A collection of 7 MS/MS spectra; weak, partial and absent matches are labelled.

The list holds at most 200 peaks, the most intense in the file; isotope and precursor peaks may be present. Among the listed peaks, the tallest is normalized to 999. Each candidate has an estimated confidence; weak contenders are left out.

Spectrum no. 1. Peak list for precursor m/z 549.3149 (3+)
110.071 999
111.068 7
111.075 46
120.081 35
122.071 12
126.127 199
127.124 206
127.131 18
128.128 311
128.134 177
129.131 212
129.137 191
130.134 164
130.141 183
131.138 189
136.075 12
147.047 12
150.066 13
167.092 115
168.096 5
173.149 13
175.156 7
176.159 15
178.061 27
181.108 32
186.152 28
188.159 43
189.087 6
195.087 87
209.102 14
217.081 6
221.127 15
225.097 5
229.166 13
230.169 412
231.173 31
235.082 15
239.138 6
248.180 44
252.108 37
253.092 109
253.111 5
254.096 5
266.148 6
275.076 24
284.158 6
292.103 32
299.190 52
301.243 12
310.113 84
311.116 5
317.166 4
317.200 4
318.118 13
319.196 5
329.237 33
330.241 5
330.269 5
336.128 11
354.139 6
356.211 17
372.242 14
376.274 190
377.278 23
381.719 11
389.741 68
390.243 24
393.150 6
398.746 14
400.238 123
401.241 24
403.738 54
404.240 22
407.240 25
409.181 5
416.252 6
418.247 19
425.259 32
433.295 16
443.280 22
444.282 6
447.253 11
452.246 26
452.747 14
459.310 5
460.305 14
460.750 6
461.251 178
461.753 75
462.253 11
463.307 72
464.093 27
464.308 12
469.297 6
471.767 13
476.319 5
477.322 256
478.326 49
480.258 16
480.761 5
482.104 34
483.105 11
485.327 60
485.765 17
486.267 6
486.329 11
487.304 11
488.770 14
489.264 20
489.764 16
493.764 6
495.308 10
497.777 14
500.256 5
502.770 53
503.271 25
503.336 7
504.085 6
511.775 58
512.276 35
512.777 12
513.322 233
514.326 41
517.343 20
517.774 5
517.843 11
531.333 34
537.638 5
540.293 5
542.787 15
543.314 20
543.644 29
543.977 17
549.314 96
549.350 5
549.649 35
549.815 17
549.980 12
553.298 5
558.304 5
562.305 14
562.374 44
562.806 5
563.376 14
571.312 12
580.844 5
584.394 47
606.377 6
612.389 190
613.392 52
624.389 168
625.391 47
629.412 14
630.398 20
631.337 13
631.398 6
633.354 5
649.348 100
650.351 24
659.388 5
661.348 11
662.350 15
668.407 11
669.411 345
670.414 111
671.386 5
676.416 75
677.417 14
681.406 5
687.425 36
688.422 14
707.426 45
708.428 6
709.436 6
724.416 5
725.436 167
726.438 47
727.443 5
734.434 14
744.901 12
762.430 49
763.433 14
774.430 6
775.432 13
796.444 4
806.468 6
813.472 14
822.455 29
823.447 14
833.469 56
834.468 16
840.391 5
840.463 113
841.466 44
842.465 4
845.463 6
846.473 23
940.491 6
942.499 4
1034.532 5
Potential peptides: no reliable match

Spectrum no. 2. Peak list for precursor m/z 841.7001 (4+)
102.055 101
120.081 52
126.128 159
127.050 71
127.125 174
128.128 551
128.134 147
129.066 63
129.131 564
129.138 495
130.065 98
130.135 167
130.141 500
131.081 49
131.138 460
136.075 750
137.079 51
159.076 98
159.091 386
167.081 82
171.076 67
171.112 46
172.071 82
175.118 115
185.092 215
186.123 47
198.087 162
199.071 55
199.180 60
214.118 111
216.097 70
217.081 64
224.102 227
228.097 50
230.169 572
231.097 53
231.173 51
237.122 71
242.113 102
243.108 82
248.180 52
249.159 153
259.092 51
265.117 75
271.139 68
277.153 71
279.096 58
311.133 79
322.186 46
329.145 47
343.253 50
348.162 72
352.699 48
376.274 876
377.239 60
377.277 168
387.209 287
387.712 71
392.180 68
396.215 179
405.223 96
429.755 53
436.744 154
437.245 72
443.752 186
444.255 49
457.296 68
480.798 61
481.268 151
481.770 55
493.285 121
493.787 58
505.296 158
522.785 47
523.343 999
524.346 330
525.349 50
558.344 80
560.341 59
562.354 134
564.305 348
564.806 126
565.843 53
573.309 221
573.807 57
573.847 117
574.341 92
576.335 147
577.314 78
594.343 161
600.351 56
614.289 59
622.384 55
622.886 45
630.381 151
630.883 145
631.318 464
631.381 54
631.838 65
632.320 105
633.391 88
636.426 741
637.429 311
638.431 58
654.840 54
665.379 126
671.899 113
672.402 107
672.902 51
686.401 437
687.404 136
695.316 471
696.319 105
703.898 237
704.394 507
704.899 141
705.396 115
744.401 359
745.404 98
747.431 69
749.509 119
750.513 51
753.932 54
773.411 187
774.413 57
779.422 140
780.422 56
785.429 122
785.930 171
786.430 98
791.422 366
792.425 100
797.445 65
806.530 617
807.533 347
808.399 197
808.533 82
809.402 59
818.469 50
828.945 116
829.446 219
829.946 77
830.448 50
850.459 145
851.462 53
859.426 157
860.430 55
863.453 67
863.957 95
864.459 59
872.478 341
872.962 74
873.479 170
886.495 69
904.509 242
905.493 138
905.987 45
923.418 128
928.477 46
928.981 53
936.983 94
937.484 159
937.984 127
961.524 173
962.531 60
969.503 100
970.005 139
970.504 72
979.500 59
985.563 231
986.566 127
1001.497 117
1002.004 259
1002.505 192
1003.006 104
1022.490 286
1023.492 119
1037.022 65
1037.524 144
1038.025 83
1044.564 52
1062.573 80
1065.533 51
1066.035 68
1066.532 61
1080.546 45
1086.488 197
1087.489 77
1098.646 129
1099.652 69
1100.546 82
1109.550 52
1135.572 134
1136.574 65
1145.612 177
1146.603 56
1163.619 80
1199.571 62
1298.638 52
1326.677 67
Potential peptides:
#1 (tmt)-M(diox)K(tmt)PLWIM(ox)YSSEEAGSAGNVGIIFK(tmt) (prob. 85%)
#2 something unlisted (prob. 15%)
Modified residues: a TMT 6/10/11-plex tag on the N-terminus, dioxidation on M1, a TMT 6/10/11-plex tag on K2, oxidation on M7 and a TMT 6/10/11-plex tag on K24
Molecular formula: C144[13C]12H246N31[15N]3O43S2
Peak identities: y2 at 523.343 | y1 at 376.274 | imm(Y) at 136.075 | y3 at 636.426 | y5 at 806.530 | cleaved tag at 230.169 | tag reporter at 129.131 | tag reporter at 128.128 | tag reporter at 130.141 | tag reporter at 129.138 | tag reporter at 131.138 | imm(W) at 159.091 | y5 13C at 807.533 | y2 13C at 524.346 | y3 13C at 637.429 | b12^2 13C at 1002.004 | b7^2 at 703.898 | b9^2 13C at 829.446 | b12^2 13C2 at 1002.505 | tag reporter at 127.125 | b8^2 13C at 785.930 | y1 13C at 377.277 | tag reporter at 130.135 | internal AGS-18 at 198.087 | tag reporter at 126.128 | b11^2 13C at 937.484 | b6^2 at 630.381 | tag reporter at 128.134 | b6^2 13C at 630.883 | b13^2 13C at 1037.524 | b11^2 13C2 at 937.984 | b8^2 at 785.429 | y4 at 749.509 | b12^2 at 1001.497 | b9^2 at 828.945 | b12^2 13C3 at 1003.006 | imm(E) at 102.055 | b8^2 13C2 at 786.430 | b10-18^2 13C at 863.957 | b11^2 at 936.983 | b13^2 13C2 at 1038.025 | internal AGN at 243.108 | y5 13C2 at 808.533 | b9^2 13C2 at 829.946 | internal AGS at 216.097 | b14^2 13C at 1066.035 | internal GNV at 271.139 | b10-18^2 at 863.453 | b13^2 at 1037.022 | b14^2 13C2 at 1066.532 | b4^2 at 480.798 | y17^2 at 979.500 | b10-18^2 13C2 at 864.459 | y3 13C2 at 638.431 | b6^2 13C2 at 631.381 | b11-17^2 13C at 928.981 | y9-17^2 at 565.843 | imm(F) at 120.081 | b14^2 at 1065.533 | imm(Y) 13C at 137.079 | y4 13C at 750.513 | cleaved tag 13C at 231.173 | b9^2 13C3 at 830.448 | y2 13C2 at 525.349 | b11-17^2 at 928.477

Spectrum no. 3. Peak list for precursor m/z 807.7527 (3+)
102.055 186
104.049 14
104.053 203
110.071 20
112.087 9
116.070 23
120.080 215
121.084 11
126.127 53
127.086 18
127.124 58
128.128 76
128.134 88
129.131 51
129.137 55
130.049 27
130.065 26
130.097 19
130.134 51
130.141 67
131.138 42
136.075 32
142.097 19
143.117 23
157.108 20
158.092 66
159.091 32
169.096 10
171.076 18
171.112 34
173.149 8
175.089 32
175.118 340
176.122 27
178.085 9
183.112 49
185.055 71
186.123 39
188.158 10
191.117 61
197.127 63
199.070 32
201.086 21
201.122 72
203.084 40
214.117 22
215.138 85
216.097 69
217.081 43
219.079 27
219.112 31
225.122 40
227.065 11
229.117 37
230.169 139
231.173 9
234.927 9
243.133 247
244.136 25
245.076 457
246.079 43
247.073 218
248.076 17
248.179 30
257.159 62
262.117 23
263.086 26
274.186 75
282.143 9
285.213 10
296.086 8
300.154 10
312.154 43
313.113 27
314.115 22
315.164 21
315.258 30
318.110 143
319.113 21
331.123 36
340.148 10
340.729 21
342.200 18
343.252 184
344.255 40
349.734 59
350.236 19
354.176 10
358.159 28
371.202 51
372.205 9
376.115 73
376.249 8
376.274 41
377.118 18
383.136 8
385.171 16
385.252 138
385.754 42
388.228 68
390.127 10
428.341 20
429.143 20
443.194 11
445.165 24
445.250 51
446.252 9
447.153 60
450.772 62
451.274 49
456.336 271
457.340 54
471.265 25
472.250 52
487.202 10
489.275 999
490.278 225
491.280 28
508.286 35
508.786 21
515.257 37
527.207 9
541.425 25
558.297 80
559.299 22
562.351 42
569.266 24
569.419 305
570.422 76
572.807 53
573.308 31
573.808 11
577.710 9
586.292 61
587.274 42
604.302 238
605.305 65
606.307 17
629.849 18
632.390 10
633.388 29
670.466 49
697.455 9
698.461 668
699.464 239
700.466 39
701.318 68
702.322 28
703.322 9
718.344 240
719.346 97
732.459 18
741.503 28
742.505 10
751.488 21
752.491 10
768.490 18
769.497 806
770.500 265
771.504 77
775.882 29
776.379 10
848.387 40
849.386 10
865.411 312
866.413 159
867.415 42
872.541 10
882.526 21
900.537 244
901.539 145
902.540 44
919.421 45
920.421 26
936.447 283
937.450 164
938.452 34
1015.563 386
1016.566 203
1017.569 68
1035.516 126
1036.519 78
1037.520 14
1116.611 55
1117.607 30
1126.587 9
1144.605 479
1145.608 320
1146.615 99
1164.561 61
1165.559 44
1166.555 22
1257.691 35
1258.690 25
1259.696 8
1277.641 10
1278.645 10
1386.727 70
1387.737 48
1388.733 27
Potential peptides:
#1 (tmt)-LLLEAMDELEVAFNN(deam)TNVR (prob. 99%)
Modified residues: a TMT 6/10/11-plex tag on the N-terminus and deamidation on N15
Molecular formula: C103[13C]4H174N25[15N]O35S
Protein match: Acetyl-CoA carboxylase 1 (Acaca, Q5SWU9)
Taxon: Mus musculus
Peak identities: y4 at 489.275 | b5 at 769.497 | b4 at 698.461 | b8 at 1144.605 | internal DE at 245.076 | b7 at 1015.563 | y1 at 175.118 | b8 13C at 1145.608 | y7 at 865.411 | b3 at 569.419 | y8 at 936.447 | b2 at 456.336 | b5 13C at 770.500 | internal LE at 243.133 | b6 at 900.537 | y6 at 718.344 | b4 13C at 699.464 | y5 at 604.302 | y4 13C at 490.278 | internal MD at 247.073 | imm(F) at 120.080 | imm(M) at 104.053 | b7 13C at 1016.566 | imm(E) at 102.055 | b1 at 343.252 | y8 13C at 937.450 | y7 13C at 866.413 | b6 13C at 901.539 | internal AMD at 318.110 | cleaved tag at 230.169 | y9 at 1035.516 | b8 13C2 at 1146.615 | y6 13C at 719.346 | tag reporter at 128.134 | internal LE-28 at 215.138 | y9 13C at 1036.519 | b5 13C2 at 771.504 | b3 13C at 570.422 | tag reporter at 128.128 | y2 at 274.186 | internal MDE at 376.115 | internal EV-28 at 201.122 | b10 at 1386.727 | internal TN at 216.097 | y3 at 388.228 | y6-17 at 701.318 | b7 13C2 at 1017.569 | tag reporter at 130.141 | y1-17 at 158.092 | y5 13C at 605.305 | y2-17 at 257.159 | y5-18 at 586.292 | y10 at 1164.561 | internal AF-28 at 191.117 | internal EAMD at 447.153 | tag reporter at 127.124 | tag reporter at 129.137 | a8 at 1116.611 | b2 13C at 457.340 | tag reporter at 126.127 | y4-17 at 472.250 | y3-17 at 371.202 | tag reporter at 129.131 | tag reporter at 130.134 | a4 at 670.466 | b10 13C at 1387.737 | y8-17 at 919.421 | y10 13C at 1165.559 | b6 13C2 at 902.540 | internal N(deam)T at 217.081 | internal DE 13C at 246.079 | y5-17 at 587.274 | y7 13C2 at 867.415 | tag reporter at 131.138 | internal AM at 203.084 | internal LE-18 at 225.122 | y7-17 at 848.387 | b1 13C at 344.255 | internal NV-28 at 186.123 | b4 13C2 at 700.466 | internal EV at 229.117 | internal NN(deam)T at 331.123 | b9 at 1257.691 | internal VA at 171.112 | y8 13C2 at 938.452 | internal N(deam)T-18 at 199.070 | internal AM-28 at 175.089 | internal AF at 219.112 | a1 at 315.258 | a8 13C at 1117.607 | internal DEL at 358.159 | y6-17 13C at 702.322 | y4 13C2 at 491.280 | a5 at 741.503 | internal NN(deam)T-18 at 313.113 | y1 13C at 176.122 | internal MD-28 at 219.079 | b10 13C2 at 1388.733 | y8-17 13C at 920.421 | b9 13C at 1258.690 | y4-18 at 471.265 | a3 at 541.425 | internal LE 13C at 244.136 | internal NN(deam)TN at 445.165 | internal FN at 262.117 | internal VA-28 at 143.117 | internal NV at 214.117 | y10 13C2 at 1166.555 | b6-18 at 882.526 | internal EA at 201.086 | internal TNV at 315.164 | b5-18 at 751.488 | internal AMD 13C at 319.113 | y1-18 at 157.108 | a2 at 428.341 | internal MDE 13C at 377.118 | internal LEV at 342.200 | y5 13C2 at 606.307 | internal MD 13C at 248.076 | y9 13C2 at 1037.520 | imm(F) 13C at 121.084 | internal DE-18 at 227.065 | a5 13C at 742.505 | internal DELE at 487.202 | y11 at 1277.641 | internal DEL-18 at 340.148 | b5-18 13C at 752.491 | y11 13C at 1278.645 | internal EVA at 300.154 | a6 at 872.541 | y7-17 13C at 849.386 | imm(R-17) at 112.087 | cleaved tag 13C at 231.173 | y3-17 13C at 372.205 | y6-17 13C2 at 703.322 | b8-18 at 1126.587 | internal EVA-18 at 282.143 | b9 13C2 at 1259.696

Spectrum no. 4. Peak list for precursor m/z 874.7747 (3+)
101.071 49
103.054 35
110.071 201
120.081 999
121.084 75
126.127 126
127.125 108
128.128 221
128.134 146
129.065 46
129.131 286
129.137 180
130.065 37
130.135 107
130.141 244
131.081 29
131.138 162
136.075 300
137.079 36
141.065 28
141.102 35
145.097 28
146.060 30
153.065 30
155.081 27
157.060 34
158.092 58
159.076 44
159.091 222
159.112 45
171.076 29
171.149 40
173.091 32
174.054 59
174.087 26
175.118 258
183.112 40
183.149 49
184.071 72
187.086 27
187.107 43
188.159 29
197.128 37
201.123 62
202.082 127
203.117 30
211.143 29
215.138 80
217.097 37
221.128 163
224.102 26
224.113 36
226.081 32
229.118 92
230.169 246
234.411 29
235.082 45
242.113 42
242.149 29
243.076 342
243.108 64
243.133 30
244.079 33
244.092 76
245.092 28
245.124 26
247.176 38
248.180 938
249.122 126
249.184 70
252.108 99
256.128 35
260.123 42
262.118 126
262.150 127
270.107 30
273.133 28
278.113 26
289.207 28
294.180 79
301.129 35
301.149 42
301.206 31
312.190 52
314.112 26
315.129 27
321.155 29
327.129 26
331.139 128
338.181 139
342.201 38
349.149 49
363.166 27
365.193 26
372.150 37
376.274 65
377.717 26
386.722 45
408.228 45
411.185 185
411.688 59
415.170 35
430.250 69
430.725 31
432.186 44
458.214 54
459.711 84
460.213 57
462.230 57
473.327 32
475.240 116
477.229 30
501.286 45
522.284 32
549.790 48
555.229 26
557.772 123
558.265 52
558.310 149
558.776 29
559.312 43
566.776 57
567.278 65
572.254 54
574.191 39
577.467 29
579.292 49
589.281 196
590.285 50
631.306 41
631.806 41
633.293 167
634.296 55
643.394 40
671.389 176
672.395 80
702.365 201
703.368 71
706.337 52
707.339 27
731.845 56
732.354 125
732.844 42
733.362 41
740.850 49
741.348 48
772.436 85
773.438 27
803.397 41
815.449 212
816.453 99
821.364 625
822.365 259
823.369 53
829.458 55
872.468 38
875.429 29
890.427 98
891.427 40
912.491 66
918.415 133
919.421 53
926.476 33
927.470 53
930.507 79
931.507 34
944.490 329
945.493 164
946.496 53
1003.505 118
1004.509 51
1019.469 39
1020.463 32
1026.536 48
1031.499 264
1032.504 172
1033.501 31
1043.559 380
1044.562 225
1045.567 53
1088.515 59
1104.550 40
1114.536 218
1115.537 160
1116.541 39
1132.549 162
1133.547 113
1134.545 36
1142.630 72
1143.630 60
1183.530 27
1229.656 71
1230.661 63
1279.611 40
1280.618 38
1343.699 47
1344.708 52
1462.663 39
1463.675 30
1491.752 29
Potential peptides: not identified

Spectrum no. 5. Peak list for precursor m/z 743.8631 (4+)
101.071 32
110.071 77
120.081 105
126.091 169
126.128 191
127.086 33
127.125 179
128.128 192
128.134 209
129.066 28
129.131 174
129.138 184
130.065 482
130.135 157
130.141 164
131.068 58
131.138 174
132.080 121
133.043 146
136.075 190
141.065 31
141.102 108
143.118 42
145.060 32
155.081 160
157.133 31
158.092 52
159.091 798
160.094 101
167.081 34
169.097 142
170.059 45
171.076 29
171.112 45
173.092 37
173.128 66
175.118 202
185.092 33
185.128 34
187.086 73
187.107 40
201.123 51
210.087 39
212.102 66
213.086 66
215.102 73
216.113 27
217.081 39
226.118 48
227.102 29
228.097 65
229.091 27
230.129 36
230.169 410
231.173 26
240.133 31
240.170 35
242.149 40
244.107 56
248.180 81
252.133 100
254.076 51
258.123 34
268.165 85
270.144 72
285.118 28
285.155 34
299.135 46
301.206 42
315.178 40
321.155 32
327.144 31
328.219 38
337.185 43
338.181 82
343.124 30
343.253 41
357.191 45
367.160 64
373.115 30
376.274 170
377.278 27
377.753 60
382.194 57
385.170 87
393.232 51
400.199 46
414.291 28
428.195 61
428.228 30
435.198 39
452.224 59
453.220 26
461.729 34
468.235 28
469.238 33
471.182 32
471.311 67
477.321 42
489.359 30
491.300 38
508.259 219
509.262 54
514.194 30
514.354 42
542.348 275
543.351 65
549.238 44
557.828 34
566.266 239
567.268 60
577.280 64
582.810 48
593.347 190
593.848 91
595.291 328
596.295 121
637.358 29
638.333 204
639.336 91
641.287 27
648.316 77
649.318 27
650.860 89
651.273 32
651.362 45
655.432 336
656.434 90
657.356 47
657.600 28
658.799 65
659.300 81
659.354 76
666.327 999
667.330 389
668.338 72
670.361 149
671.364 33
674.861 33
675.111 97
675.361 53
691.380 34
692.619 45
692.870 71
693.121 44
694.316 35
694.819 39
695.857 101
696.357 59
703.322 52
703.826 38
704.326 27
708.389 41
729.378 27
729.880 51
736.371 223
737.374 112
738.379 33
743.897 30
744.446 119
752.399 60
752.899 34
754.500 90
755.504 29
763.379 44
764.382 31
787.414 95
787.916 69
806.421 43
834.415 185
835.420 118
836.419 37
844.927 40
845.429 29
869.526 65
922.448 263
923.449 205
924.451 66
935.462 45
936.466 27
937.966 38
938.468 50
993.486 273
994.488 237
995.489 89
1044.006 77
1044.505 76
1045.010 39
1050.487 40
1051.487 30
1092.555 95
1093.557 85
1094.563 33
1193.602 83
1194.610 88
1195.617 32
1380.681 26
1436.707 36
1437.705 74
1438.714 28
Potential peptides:
#1 (tmt)-YDSAPATDGSGTALGWTVAWK(ac)NNYR (prob. 90%)
Modified residues: a TMT 6/10/11-plex tag on the N-terminus and acetylation on K21
Molecular formula: C130[13C]4H195N34[15N]O42
Protein match: Streptavidin (P22629)
Taxon: Streptomyces avidinii
Peak identities: b4 at 666.327 | imm(W) at 159.091 | cleaved tag at 230.169 | b4 13C at 667.330 | b3 at 595.291 | y7 at 993.486 | y6 at 922.448 | y4 at 566.266 | y7 13C at 994.488 | y5 at 736.371 | b2 at 508.259 | tag reporter at 128.134 | y6 13C at 923.449 | a4 at 638.333 | y1 at 175.118 | tag reporter at 128.128 | tag reporter at 126.128 | imm(Y) at 136.075 | b6 at 834.415 | tag reporter at 129.138 | tag reporter at 127.125 | tag reporter at 129.131 | tag reporter at 131.138 | imm(K(ac)-17) at 126.091 | tag reporter at 130.141 | internal AT-18 at 155.081 | tag reporter at 130.135 | internal AP at 169.097 | b3 13C at 596.295 | b6 13C at 835.420 | y5 13C at 737.374 | internal AP-28 at 141.102 | imm(W) 13C at 160.094 | internal PAT-18 at 252.133 | y8 at 1092.555 | a4 13C at 639.336 | y7 13C2 at 995.489 | y9 13C at 1194.610 | internal PATD at 385.170 | y8 13C at 1093.557 | y9 at 1193.602 | y2 at 338.181 | b4-18 at 648.316 | internal PAT at 270.144 | b4 13C2 at 668.338 | internal TV-28 at 173.128 | y6 13C2 at 924.451 | b3-18 at 577.280 | y4 13C at 567.268 | y3 at 452.224 | internal GW at 244.107 | b2 13C at 509.262 | y1-17 at 158.092 | internal TV at 201.123 | b1 at 393.232 | internal LG at 171.112 | b7 at 935.462 | internal WK(ac) at 357.191 | b5 at 763.379 | y4-17 at 549.238 | a6 at 806.421 | imm(K(ac)) at 143.118 | b8 at 1050.487 | internal ALG at 242.149 | y3-17 at 435.198 | internal TD at 217.081 | internal AT at 173.092 | b6 13C2 at 836.419 | internal AW-28 at 230.129 | y11 at 1436.707 | y6^2 at 461.729 | internal K(ac)N at 285.155 | internal AW at 258.123 | internal AL at 185.128 | y5 13C2 at 738.379 | y8 13C2 at 1094.563 | y2-17 at 321.155 | y9 13C2 at 1195.617 | internal GS at 145.060 | internal AL-28 at 157.133 | internal APA at 240.133 | b5 13C at 764.382 | internal AWK(ac) at 428.228 | b8 13C at 1051.487 | internal NN at 229.091 | b4-18 13C at 649.318 | b7 13C at 936.466 | internal GW-28 at 216.113 | cleaved tag 13C at 231.173 | y6-17^2 at 453.220

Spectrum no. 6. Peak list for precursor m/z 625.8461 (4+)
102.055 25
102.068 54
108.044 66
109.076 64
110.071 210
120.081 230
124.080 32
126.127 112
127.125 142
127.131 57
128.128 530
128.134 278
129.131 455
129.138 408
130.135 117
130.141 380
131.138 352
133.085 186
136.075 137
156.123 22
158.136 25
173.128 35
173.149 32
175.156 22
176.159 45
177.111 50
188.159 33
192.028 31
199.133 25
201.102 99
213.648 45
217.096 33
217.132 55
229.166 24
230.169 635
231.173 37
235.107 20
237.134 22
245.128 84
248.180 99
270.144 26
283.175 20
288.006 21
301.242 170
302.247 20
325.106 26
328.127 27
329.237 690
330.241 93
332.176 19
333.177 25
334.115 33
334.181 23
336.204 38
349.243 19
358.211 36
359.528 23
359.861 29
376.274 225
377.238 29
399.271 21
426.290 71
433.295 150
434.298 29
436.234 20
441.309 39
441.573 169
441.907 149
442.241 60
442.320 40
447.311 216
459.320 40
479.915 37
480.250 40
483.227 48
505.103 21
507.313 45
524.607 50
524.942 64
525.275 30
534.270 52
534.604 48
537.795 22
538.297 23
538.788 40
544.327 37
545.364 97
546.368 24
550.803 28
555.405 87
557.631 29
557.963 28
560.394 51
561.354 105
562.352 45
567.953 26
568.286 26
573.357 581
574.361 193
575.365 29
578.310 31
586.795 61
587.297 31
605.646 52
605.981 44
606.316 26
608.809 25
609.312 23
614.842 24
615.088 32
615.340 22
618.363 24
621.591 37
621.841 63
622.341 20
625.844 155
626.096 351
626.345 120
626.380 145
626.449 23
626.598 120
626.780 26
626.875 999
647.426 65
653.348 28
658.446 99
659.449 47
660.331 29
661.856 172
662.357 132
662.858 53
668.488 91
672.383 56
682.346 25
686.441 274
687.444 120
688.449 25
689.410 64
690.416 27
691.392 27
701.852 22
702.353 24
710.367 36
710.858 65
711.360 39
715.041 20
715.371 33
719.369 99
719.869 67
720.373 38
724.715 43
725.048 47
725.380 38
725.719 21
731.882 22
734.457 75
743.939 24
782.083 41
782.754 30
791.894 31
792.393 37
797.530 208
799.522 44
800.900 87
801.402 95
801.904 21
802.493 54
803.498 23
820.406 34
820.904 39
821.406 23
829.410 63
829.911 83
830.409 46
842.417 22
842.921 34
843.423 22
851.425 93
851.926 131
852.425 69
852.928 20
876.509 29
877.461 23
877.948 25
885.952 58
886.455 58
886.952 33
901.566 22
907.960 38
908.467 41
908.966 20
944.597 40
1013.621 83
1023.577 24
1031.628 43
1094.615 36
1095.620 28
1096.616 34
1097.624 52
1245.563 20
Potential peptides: unassigned

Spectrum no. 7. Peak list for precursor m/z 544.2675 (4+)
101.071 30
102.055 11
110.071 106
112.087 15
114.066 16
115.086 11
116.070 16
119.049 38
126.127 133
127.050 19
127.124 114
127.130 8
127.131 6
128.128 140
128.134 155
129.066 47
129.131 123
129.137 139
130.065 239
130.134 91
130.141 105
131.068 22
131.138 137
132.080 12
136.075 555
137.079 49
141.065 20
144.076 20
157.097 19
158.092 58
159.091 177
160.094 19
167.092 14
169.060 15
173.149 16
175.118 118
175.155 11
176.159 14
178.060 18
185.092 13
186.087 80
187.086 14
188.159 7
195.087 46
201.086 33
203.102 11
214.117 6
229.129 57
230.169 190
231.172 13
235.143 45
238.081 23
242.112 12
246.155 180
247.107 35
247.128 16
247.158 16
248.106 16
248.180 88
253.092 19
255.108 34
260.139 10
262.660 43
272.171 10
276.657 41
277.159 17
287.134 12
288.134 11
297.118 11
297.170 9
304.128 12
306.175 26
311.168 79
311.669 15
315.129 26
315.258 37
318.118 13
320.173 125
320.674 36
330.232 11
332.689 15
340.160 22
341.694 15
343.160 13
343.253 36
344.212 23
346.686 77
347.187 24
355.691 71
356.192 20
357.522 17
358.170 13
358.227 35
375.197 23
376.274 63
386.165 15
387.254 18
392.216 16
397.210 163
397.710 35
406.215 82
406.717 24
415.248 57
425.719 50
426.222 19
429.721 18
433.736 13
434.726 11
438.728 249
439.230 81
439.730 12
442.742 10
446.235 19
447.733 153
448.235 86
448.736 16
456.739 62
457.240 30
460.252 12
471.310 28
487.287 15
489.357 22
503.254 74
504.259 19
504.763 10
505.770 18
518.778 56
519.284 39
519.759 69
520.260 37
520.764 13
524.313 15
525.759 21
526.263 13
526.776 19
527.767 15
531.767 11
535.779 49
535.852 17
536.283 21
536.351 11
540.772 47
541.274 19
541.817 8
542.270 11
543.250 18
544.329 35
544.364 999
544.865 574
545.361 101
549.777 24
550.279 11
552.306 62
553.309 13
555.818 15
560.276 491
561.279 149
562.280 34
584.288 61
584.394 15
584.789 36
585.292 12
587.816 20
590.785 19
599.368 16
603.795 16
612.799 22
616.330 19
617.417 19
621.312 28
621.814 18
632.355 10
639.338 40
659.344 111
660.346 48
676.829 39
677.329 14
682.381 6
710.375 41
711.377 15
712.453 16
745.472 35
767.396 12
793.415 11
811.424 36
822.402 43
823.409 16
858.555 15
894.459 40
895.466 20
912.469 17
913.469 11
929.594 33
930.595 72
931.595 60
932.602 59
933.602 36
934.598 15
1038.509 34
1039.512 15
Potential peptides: unknown

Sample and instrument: The biological material was derived from Mus musculus. Sample conditions: material: CD4+ T cell blasts; extract: streptavidin affinity purification; mixed: p110δ-AviTag vs control pull-down, unstimulated vs TCR-stimulated. Enzymatic digestion was performed using trypsin. How were the spectra acquired? On Q Exactive Plus, using HCD.